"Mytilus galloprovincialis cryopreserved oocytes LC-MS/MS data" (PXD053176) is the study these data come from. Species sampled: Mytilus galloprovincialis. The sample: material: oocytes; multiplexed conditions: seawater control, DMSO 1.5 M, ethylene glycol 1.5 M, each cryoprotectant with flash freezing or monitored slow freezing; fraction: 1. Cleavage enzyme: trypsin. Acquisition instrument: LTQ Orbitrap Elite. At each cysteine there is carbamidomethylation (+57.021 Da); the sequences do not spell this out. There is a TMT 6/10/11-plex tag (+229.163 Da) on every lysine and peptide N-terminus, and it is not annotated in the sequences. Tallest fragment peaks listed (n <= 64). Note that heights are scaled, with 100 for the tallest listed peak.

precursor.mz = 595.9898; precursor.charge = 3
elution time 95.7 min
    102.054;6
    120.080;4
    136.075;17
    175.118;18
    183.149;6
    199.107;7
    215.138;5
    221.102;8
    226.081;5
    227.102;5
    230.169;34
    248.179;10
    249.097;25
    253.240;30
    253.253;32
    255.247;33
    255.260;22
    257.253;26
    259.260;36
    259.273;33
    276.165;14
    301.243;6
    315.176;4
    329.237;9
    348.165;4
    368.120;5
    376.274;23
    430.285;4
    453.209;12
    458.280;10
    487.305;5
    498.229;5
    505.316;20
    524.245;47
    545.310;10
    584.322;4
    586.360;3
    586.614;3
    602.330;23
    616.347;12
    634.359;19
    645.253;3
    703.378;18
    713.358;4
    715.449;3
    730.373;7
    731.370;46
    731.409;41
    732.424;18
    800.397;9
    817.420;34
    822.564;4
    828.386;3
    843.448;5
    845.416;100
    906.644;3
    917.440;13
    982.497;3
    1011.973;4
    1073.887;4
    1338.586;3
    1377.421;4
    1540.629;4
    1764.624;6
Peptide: VESGENPLPEEK
Posterior probability: 99%
Formula: C72[13C]8H130N16[15N]2O27
Precursor error: -4.8 ppm
Protein match: Cytochrome c oxidase assembly factor 6 (MGAL_10B063698, A0A8B6BWF7)
Protein positions: 76-87
Taxon: Mytilus galloprovincialis
Measured neutral mass: 1784.948 Da
Peak annotations:
845.42	b6
731.37	b5
731.41	y4
230.17	intact tag
817.42	a6
376.27	y1
602.33	b4
505.32	y2
634.36	y3
703.38	a5
616.35	y3-H2O
545.31	b3
458.28	b2
329.24	b1
102.05	immonium E
301.24	a1
487.31	y2-H2O
584.32	b4-H2O
430.29	a2
713.36	b5-H2O
828.39	b6-NH3